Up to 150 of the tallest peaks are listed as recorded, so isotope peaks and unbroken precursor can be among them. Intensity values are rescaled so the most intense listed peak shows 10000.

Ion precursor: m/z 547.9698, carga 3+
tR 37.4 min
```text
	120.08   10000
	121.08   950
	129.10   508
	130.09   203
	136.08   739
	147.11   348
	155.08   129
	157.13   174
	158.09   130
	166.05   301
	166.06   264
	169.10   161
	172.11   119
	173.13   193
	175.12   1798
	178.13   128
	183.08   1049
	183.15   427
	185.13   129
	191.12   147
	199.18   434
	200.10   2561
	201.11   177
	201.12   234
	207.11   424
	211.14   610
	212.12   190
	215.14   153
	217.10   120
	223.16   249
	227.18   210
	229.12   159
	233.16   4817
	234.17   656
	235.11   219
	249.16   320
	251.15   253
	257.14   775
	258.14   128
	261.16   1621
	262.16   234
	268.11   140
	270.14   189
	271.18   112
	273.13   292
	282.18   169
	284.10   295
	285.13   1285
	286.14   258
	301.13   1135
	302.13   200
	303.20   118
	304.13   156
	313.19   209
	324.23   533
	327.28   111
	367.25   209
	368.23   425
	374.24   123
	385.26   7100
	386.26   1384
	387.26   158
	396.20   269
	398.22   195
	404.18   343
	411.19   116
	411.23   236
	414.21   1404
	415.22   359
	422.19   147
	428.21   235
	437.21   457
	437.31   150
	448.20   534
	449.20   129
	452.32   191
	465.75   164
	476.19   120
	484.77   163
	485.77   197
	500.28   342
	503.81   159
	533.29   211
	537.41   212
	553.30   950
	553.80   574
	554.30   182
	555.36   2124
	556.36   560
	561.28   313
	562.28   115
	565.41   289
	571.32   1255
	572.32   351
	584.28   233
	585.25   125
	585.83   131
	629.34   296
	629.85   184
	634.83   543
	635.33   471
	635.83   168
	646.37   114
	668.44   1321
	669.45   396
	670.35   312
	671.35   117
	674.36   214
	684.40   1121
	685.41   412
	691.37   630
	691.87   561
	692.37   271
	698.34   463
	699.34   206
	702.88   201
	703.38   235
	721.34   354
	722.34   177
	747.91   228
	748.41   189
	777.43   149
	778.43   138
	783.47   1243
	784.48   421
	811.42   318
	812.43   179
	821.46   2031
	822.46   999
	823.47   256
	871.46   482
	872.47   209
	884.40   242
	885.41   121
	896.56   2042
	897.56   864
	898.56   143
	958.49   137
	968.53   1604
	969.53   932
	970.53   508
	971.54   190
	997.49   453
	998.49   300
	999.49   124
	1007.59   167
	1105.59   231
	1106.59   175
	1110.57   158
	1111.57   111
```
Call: FLLYHFHIADPIR (very strong)
PTMs: none | Formula: C81H116N20O17 | Intensity explained: 67% | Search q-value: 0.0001 | Order not fixed by the main ion series: P11-I12
Assignments: 120.08 = F immonium, 121.08 = F immonium 13C, 136.08 = Y immonium, 157.13 = int IA-CO, 158.09 = y1-NH3, 175.12 = y1, 183.15 = int PI-CO, 185.13 = int IA, 199.18 = int LL-CO, 211.14 = int PI, 223.16 = int HI-CO, 227.18 = int LL, 233.16 = a2, 234.17 = a2 13C, 251.15 = int HI, 257.14 = int HF-CO, 258.14 = int HF-CO 13C, 261.16 = b2, 262.16 = b2 13C, 271.18 = y2-NH3, 273.13 = int YH-CO, 285.13 = int HF, 286.14 = int HF 13C, 301.13 = int YH, 302.13 = int YH 13C, 367.25 = y3-H2O, 368.23 = y3-NH3, 374.24 = b3, 385.26 = y3, 386.26 = y3 13C, 387.26 = y3 13C2, 398.22 = int FHI, 411.23 = y7++, 414.21 = int LYH, 415.22 = int LYH 13C, 422.19 = int HFH, 437.21 = int HIAD, 448.20 = int YHF, 449.20 = int YHF 13C, 484.77 = y8++, 500.28 = y4, 553.30 = y9++, 553.80 = y9++ 13C, 554.30 = y9++ 13C2, 561.28 = int LYHF, 562.28 = int LYHF 13C, 571.32 = y5, 572.32 = y5 13C, 634.83 = y10++, 635.33 = y10++ 13C, 635.83 = y10++ 13C2, 646.37 = a5, 674.36 = b5, 684.40 = y6, 685.41 = y6 13C, 691.37 = y11++, 691.87 = y11++ 13C, 692.37 = y11++ 13C2, 747.91 = y12++, 748.41 = y12++ 13C, 821.46 = y7, 822.46 = y7 13C, 823.47 = y7 13C2, 958.49 = b7, 968.53 = y8, 969.53 = y8 13C, 970.53 = y8 13C2, 971.54 = y8 13C3, 1105.59 = y9, 1106.59 = y9 13C

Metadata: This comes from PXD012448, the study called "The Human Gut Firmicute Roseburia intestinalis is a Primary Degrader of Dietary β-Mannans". In terms of species, the sample is from Roseburia intestinalis L1-82. The sample: strain: L1-82; genome: PRJNA30005; medium: YCFA with 0.5% glucose; time: mid-exponential phase. Enzymatic digestion was performed using trypsin. Setup: Q Exactive, HCD.